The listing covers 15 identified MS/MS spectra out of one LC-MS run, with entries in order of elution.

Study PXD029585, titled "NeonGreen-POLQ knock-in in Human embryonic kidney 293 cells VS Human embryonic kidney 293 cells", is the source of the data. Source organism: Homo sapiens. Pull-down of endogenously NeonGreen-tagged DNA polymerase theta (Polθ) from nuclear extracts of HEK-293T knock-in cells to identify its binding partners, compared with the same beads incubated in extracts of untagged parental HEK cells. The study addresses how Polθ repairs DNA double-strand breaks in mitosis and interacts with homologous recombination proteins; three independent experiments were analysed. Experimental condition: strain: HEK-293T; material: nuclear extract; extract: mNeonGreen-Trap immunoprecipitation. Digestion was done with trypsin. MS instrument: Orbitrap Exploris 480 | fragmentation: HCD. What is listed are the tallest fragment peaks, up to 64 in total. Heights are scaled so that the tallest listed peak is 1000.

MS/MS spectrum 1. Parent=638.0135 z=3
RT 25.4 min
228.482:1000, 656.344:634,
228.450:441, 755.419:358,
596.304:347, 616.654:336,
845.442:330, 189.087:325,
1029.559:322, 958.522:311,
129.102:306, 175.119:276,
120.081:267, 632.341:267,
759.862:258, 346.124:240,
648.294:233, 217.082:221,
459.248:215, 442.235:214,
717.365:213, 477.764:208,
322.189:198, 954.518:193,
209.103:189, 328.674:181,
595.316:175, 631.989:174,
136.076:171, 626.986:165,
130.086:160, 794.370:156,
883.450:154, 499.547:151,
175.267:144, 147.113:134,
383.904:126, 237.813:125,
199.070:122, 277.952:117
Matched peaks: y1 +K 147.113 | y5 717.365 | y6 +Q 845.442 | y7 +L 958.522 | y8 +A 1029.559 | b6 656.344 | b6^2 328.674 | b7 +V 755.419 | b8^2 +Q 442.235 | b9 +A 954.518 | b9^2 477.764 | b15^2 883.450 | y1-18 129.102 | y1-17 130.086 | precursor-17^3 632.341 | imm(Y) 136.076
Best hit: QRVSGQVQALQNHYRK (90%)

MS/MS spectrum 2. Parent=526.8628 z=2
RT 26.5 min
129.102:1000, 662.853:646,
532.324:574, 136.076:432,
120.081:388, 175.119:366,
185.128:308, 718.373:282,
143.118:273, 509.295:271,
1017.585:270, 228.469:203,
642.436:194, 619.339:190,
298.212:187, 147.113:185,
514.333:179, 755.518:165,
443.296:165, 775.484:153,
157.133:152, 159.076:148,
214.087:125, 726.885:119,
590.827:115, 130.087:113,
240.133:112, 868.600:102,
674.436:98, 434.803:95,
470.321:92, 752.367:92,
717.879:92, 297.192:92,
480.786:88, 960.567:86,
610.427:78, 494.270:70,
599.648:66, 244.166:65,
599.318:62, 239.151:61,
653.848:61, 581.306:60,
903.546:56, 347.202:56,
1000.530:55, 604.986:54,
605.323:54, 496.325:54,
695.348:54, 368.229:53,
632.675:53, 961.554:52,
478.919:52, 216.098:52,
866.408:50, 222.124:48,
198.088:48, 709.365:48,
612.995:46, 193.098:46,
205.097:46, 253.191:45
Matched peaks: y1 +K 147.113 | y4 +PAK 443.296 | y5 +A 514.333 | y6 +K 642.436 | y7 +L 755.518 | y8 +L 868.600 | y8^2 434.803 | y9^2 +A 470.321 | b2 +LA 185.128 | b3 +L 298.212 | b6 +LKA 610.427 | y1-18 129.102 | y1-17 130.087 | a2 157.133 | internal-APA 240.133 | internal-KAP 297.192 | internal-KAPA 368.229
Best hit: LALLKAPAKK (99%)

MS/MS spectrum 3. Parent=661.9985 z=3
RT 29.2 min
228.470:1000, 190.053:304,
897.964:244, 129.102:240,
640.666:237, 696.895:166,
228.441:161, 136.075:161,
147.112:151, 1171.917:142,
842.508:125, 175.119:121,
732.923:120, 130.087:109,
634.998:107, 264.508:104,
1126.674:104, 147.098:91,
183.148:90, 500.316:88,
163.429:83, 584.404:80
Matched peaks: y1 +K 147.112 | y8 842.508 | y10 +KR 1126.674 | y12^2 +HE 696.895 | y16^2 897.964 | b1 +(+42.01)-M(+15.99) 190.053 | y1-18 129.102 | y1-17 130.087 | precursor-64^3 640.666
Best hit: (+42.01)-M(+15.99)DSEAHEKRPPILTSSK (90%)

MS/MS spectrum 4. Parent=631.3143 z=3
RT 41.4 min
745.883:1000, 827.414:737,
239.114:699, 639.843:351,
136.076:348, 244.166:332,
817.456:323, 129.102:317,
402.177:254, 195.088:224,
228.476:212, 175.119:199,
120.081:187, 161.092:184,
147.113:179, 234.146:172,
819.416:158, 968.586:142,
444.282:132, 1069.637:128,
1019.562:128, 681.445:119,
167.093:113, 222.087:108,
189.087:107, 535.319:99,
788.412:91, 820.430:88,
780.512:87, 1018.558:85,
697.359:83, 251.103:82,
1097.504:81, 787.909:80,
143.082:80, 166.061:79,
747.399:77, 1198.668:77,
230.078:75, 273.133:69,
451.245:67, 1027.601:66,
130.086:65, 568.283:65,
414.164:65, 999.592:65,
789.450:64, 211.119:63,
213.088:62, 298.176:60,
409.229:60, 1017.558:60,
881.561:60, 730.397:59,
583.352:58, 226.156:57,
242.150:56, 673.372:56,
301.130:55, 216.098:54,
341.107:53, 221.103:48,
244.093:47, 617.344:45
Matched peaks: y1 +R 175.119 | y7^2 451.245 | y10^2 +IYT 639.843 | y11^2 +D 697.359 | y12^2 +P 745.883 | y13^2 +Y 827.414 | b2 +TH 239.114 | b3 +Y 402.177 | b2-18 221.103 | a2 211.119 | internal-PD 213.088 | internal-HY-28 273.133 | internal-HY 301.130 | imm(Y) 136.076
Best hit: THYPDIYTREELAQR (90%)
Looks chimeric with: TSQDNFETSTVARPIPK/3 at m/z 630.99, with y1 147.113 | b2 189.087 | y2 244.166 | y6 681.445 | y7 780.512 | y8 881.561 | y9 968.586 | y10 1069.637

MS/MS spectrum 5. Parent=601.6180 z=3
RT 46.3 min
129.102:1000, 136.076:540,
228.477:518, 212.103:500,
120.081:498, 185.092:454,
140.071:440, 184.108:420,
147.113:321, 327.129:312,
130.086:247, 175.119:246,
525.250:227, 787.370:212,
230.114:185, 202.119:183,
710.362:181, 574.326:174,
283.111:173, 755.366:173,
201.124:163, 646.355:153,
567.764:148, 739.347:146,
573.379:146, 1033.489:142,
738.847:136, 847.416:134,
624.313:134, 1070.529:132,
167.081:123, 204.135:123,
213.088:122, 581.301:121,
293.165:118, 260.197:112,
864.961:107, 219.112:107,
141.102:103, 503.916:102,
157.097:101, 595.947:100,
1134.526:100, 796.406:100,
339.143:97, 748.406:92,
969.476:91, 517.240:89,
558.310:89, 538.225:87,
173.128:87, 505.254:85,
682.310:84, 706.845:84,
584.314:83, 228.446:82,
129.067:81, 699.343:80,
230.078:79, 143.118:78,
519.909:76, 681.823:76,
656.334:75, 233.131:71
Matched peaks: y1 +K 147.113 | y2 +L 260.197 | y6 710.362 | y7 +H 847.416 | y9 +GE 1033.489 | y9^2 517.240 | y10 +T 1134.526 | y10^2 567.764 | y11^2 +L 624.313 | y12^2 +D 681.823 | y13^2 +N 738.847 | y14^2 +P 787.370 | y14^3 525.250 | b2 +QT 230.114 | y1-18 129.102 | y1-17 130.086 | y6-64 646.355 | y9-64 969.476 | y10-64 1070.529 | y13-64^2 706.845 | b2-18 212.103 | b2-17 213.088 | b5-18 538.225 | a2 202.119 | precursor-17^3 595.947 | internal-PND 327.129 | y13^2 iso1 739.347
Best hit: QTPNDLTGEHSCIM(+15.99)LK (99%)

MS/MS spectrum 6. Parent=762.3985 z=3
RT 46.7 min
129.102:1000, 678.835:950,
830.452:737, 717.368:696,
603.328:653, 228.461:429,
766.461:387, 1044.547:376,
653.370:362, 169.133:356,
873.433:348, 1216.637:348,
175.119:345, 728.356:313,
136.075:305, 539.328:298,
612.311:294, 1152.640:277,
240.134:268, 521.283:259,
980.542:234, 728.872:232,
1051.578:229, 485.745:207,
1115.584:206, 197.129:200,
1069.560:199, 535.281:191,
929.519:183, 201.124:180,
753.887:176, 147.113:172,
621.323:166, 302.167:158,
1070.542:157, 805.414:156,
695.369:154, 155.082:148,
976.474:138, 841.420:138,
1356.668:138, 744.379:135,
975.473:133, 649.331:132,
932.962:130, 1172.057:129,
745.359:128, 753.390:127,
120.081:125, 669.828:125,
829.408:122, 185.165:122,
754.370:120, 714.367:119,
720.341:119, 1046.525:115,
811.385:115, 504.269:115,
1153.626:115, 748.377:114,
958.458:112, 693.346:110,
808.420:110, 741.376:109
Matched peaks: y1 +R 175.119 | y5 603.328 | y5^2 302.167 | y6 +N 717.368 | y7 +I 830.452 | y8 +V 929.519 | y9 +D 1044.547 | y10 +A 1115.584 | y11 +T 1216.637 | b7 744.379 | b8 +E 873.433 | b9^2 +P 485.745 | b10 +V 1069.560 | b10^2 535.281 | b12^2 +TA 621.323 | b13 +D 1356.668 | b13^2 678.835 | b14^2 +V 728.356 | y5-64 539.328 | y6-64 653.370 | y7-64 766.461 | y11-64 1152.640 | y20-17^2 1070.542 | b2-18 240.134 | b12-18^2 612.311 | b13-18^2 669.828 | internal-PV-28 169.133 | internal-PV 197.129 | internal-VT 201.124
Best hit: KEAGTKEEPVTADVINPM(+15.99)ALR (99%)

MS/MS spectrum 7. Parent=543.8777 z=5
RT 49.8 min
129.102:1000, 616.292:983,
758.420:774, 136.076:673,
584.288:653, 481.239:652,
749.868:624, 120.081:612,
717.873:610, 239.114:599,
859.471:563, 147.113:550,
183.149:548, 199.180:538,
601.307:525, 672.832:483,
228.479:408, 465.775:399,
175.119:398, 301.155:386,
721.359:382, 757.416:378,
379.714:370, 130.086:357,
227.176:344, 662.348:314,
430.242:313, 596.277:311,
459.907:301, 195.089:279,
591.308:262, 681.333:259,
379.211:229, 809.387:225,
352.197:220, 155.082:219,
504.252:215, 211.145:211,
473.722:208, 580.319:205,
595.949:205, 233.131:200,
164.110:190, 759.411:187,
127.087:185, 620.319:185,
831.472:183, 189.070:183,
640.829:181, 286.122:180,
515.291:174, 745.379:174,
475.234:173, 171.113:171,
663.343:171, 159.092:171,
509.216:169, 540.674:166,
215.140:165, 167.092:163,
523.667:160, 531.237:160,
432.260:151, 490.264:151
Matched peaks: y1 +K 147.113 | y3 +WV 432.260 | y7 831.472 | y8^2 +V 465.775 | y23^5 523.667 | b2 +TH 239.114 | b9^2 509.216 | b16^3 595.949 | y1-18 129.102 | y1-17 130.086 | y6-17^2 379.211 | imm(W) 159.092
Best hit: THMSSCRVDKPSEIVDVGDKVWVK (90%)
Looks chimeric with: MGPLGLDHM(+15.99)ASSIER/3 at m/z 543.93, with y1 175.119 | b2 189.070 | b3 286.122 | y5 591.308 | y6 662.348 | y7 809.387

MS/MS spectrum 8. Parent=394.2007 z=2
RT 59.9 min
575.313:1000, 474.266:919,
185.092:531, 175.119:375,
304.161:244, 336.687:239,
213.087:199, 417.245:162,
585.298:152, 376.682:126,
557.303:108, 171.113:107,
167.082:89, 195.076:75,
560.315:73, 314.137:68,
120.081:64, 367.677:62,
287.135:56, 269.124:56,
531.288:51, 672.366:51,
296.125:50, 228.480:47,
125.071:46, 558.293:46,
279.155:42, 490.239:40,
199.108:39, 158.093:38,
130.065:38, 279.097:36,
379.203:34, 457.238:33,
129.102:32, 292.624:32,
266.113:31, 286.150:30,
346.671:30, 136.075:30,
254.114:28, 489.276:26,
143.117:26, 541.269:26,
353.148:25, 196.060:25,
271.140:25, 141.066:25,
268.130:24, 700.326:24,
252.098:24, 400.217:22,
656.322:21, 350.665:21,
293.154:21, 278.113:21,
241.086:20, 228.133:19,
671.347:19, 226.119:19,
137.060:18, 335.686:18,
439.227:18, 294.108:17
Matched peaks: y1 +R 175.119 | y2 +E 304.161 | y4 +AV 474.266 | y5 +T 575.313 | y6 +P 672.366 | y6^2 336.687 | b2 +DP 213.087 | b3 +T 314.137 | y1-17 158.093 | y2-18 286.150 | y2-17 287.135 | y4-17 457.238 | y5-18 557.303 | y5-17 558.293 | y5-18^2 279.155 | b2-18 195.076 | b3-18 296.125 | a2 185.092 | internal-AV-28 143.117 | internal-AV 171.113 | internal-PT 199.108
Best hit: DPTAVER (90%)

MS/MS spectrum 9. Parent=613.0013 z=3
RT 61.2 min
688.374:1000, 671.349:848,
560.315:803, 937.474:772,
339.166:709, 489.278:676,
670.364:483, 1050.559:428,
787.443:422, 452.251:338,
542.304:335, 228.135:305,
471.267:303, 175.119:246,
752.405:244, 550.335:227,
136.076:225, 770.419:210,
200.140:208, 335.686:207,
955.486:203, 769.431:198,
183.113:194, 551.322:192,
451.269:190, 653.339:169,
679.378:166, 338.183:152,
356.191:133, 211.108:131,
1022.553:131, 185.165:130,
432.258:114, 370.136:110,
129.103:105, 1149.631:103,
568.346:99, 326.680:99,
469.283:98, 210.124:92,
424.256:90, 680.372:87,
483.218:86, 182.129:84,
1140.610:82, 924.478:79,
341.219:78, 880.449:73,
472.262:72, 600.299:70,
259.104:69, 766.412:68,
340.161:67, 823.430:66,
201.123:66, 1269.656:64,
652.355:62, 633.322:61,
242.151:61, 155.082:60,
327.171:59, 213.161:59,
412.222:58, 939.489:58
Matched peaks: y1 +R 175.119 | y2 +Y 338.183 | y5 +RGH 688.374 | y6 +V 787.443 | y8^2 +GV 472.262 | y11 +NPD 1269.656 | b5 568.346 | b10 1050.559 | b11 +V 1149.631 | y5-17 671.349 | y6-17 770.419 | b5-18 550.335 | b15-17^2 823.430 | imm(Y) 136.076
Best hit: LIPMLNPDGVVRGHYR (90%)

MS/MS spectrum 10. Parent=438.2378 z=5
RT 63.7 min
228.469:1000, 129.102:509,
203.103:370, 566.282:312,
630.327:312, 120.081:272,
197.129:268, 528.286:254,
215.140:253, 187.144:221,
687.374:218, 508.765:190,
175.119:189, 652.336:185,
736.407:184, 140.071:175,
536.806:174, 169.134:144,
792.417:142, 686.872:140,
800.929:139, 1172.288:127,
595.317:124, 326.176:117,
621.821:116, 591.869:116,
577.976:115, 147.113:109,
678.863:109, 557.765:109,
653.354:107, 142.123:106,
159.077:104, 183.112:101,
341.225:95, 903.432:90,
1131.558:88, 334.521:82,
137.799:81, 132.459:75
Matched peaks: y1 +R 175.119 | y4 +KYE 595.317 | y5 +G 652.336 | y7 +NH 903.432 | y8^2 +L 508.765 | y9 +D 1131.558 | y9^2 566.282 | y10^2 +K 630.327 | y11^2 +L 686.872 | y12^2 +V 736.407 | b2 +IT 215.140 | y9-17^2 557.765 | y10-17^2 621.821 | b2-18 197.129 | b3-18 326.176 | a2 187.144 | y11^2 iso1 687.374
Best hit: ITELMQVLKDLNHGKYER (99%)

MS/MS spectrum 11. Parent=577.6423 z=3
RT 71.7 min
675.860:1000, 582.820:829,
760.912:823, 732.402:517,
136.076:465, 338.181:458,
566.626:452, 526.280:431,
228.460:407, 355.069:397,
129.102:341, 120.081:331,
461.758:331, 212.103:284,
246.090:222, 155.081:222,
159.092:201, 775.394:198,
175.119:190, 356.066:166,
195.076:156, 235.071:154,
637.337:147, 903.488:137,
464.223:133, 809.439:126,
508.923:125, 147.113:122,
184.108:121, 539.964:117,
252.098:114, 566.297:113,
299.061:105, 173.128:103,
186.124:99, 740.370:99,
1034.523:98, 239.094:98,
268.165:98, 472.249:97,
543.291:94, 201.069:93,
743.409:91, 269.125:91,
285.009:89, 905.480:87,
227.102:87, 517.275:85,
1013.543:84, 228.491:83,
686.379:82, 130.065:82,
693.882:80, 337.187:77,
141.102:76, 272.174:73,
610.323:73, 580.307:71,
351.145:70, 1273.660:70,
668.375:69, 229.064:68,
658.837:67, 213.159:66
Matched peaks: y1 +K 147.113 | y7 775.394 | y8 +K 903.488 | y12^2 637.337 | y13^2 +L 693.882 | b2 +MN 246.090 | y1-18 129.102 | b2-17 229.064
Best hit: MNVLADALKSINNAEK (90%)

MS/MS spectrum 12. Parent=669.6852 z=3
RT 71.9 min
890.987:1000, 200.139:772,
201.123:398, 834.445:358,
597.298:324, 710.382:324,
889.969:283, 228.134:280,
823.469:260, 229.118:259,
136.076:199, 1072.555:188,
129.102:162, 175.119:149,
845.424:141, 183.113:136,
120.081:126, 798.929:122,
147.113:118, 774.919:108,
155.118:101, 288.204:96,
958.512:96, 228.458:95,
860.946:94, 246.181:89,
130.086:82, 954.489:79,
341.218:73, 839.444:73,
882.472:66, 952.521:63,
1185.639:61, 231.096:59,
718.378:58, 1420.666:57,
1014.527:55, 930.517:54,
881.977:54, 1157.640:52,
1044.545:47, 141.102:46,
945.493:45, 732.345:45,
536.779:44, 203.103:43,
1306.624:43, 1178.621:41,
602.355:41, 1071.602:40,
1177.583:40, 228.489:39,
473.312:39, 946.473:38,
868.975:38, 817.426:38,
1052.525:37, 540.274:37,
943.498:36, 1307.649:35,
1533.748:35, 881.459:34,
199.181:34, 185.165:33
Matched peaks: y1 +K 147.113 | y2 +V 246.181 | y4 +NL 473.312 | y5 +E 602.355 | y9 1052.525 | y12^2 +QRV 718.378 | y13^2 +I 774.919 | y14^2 +E 839.444 | y15^2 +T 889.969 | y16^2 +E 954.489 | b2 +VE 229.118 | y1-18 129.102 | y1-17 130.086 | y15-17^2 881.459 | y16-18^2 945.493 | a2 201.123 | imm(Y) 136.076
Best hit: VETEIQRVSEAYENLVK (99%)
Looks chimeric with: NILAFRDQNILLGTTYR/3 at m/z 670.04, with y1 175.119 | b2 228.134 | b3 341.218 | y4 540.274 | y5 597.298 | y6 710.382 | y7 823.469 | b8 958.512 | b9 1072.555 | b10 1185.639

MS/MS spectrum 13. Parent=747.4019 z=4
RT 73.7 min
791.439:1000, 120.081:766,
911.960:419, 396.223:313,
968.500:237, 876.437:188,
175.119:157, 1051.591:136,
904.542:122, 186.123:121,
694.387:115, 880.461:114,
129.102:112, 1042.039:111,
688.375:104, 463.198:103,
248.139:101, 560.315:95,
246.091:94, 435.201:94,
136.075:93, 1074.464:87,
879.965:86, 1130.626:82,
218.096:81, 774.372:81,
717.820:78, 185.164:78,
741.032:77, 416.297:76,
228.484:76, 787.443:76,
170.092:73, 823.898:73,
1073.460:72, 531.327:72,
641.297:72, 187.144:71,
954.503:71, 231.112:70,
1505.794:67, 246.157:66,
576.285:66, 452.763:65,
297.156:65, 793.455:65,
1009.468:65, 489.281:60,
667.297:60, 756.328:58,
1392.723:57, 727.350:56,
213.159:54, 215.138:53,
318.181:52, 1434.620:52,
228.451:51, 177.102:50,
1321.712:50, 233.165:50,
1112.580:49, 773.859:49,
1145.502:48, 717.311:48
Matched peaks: y1 +R 175.119 | y3 +LK 416.297 | y4 +D 531.327 | y5 +Y 694.387 | y6 +P 791.439 | y6^2 396.223 | y7^2 +L 452.763 | y8 +F 1051.591 | y19^2 1130.626 | b2 +NM 246.091 | b7 727.350 | b16^2 876.437 | b17^2 +A 911.960 | b18^2 +L 968.500 | b19^2 +F 1042.039 | a2 218.096 | internal-GK 186.123 | internal-PAQ 297.156 | imm(F) 120.081 | imm(Y) 136.075
Best hit: NMGKPAQPALSREELEALFLPYDLKR (90%)

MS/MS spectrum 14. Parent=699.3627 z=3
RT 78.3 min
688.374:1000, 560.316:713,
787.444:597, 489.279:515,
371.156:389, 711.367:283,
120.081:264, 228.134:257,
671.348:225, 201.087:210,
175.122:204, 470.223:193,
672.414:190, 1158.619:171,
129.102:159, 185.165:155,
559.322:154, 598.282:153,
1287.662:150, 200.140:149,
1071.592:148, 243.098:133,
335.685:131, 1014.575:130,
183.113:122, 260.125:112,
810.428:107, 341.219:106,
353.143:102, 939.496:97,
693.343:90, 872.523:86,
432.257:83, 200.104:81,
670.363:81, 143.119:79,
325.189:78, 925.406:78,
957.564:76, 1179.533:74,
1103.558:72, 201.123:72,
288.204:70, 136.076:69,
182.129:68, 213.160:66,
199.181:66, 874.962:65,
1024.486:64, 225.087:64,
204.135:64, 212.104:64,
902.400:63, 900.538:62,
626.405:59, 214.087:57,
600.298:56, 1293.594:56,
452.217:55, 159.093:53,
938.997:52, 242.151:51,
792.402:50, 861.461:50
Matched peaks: y1 +R 175.122 | y5 559.322 | y6 +L 672.414 | y8 +SI 872.523 | b2 +LS 201.123 | b8 925.406 | b9 +V 1024.486 | y13-18^2 670.363 | y17-18^2 939.496 | b2-18 183.113 | b12-18 1293.594 | imm(W) 159.093
Best hit: LSHWQSEGVEASILAELAR (90%)

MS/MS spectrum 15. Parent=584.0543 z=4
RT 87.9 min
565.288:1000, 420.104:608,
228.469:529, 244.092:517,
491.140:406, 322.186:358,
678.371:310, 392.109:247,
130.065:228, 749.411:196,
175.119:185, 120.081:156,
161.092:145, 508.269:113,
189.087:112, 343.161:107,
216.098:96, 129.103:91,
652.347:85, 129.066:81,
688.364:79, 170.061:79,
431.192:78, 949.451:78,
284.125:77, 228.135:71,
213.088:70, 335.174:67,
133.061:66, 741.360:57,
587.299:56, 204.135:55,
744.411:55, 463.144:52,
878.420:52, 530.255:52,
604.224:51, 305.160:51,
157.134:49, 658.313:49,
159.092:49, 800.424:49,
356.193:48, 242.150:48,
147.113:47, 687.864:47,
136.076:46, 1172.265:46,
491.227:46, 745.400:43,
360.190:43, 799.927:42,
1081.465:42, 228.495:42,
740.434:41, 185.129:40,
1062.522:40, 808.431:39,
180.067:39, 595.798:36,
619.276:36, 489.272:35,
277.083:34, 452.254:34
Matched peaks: y1 +K 147.113 | y2 +G 204.135 | y3 +M 335.174 | y6 +YKD 741.360 | y7 +H 878.420 | y8 +A 949.451 | y9 +L 1062.522 | y10^2 +Q 595.798 | y11^2 +L 652.347 | y12^2 +A 687.864 | y13^2 +L 744.411 | y14^2 +Q 808.431 | b2 +TS 189.087 | b6 619.276 | y1-18 129.103 | y7-17^2 431.192 | y10-17^2 587.299 | y14-17^2 799.927 | a2 161.092 | imm(F) 120.081 | imm(Y) 136.076 | y14-17^2 iso1 800.424
Best hit: TSPDAFVQLALQLAHYKDMGK (99%)